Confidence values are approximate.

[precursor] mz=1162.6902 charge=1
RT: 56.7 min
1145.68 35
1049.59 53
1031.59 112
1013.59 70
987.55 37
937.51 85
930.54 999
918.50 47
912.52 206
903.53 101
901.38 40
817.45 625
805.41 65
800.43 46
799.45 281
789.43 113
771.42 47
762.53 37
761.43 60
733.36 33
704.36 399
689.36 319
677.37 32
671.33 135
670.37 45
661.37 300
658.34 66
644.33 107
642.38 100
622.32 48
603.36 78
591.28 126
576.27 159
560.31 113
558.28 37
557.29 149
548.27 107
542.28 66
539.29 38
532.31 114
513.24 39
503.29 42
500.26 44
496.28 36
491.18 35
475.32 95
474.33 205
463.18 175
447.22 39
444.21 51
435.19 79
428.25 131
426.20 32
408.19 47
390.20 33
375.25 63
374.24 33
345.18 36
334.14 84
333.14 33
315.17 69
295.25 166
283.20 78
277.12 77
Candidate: LLFEGEKITI
How sure: very strong
Competing matches: none close
PTMs: none
Formula: C55H91N11O16
Error: +15.8 ppm
Matched intensity: 63%
Backbone bonds with an ion: 8 of 9
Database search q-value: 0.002
Observed mass: 1161.683 Da
Order taken from the database: L2-F3
Matched peaks: {"474.33": "y4", "603.36": "y5", "789.43": "y7", "1049.59": "y9", "374.24": "b3", "503.29": "b4", "560.31": "b5", "689.36": "b6", "817.45": "b7", "930.54": "b8", "1031.59": "b9", "642.38": "y6-H2O", "771.42": "y7-H2O", "918.50": "y8-H2O", "671.33": "b6-H2O", "799.45": "b7-H2O", "800.43": "b7-NH3", "912.52": "b8-H2O", "1013.59": "b9-H2O", "532.31": "a5", "661.37": "a6", "277.12": "internal FE", "315.17": "internal GEK", "334.14": "internal FEG", "390.20": "internal LFE", "428.25": "internal GEKI", "444.21": "internal EGEK", "463.18": "internal FEGE"}

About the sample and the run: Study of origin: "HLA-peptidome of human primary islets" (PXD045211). The sample originates from Homo sapiens. The sample: material: pancreatic islets; clinical group: non-diabetic donor; treatment: none (untreated); extract: HLA class I-bound peptides (W6/32 immunoprecipitation). These are peptides measured without any protease digest. These spectra were measured on timsTOF SCP.